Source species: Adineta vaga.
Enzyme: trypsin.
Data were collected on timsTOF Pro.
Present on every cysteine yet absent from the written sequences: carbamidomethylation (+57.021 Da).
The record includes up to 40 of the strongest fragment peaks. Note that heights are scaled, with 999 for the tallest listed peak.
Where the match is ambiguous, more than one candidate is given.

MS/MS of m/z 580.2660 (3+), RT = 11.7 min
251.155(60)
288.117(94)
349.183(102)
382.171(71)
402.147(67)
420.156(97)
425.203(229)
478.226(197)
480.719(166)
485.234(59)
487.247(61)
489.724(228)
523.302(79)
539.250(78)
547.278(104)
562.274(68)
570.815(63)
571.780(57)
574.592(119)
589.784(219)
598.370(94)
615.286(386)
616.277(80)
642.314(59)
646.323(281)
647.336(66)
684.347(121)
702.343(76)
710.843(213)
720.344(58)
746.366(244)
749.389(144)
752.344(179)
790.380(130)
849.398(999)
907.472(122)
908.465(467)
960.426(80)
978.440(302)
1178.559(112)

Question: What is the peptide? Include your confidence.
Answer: CSAELTVEPHHESSR
Conf.: near certain
Could also be: none close

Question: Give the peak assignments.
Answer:
y7	849.398
y5	615.286
y8	978.440
y11^2	646.323
y13^2	746.366
y7^2	425.203
y8^2	489.724
y10^2	589.784
y12^2	710.843
y4	478.226
y6	752.344
y8-H2O^2	480.719
precursor-NH3^3	574.592
y10	1178.559
y3	349.183
y8-H2O	960.426

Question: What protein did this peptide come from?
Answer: Uncharacterized protein (EDS130_LOCUS24124, A0A814UUX1, Adineta ricciae), residues 13530 to 13544 (not unique: other genes encoding it, 7).

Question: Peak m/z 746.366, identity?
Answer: The identity of the m/z 746.366 peak is y13^2: the last 13 residues (AELTVEPHHESSR), charge 2+.

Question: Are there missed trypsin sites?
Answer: None were missed.

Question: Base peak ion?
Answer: Peak m/z 849.398 -> y7: the last 7 residues (PHHESSR), charge 1+.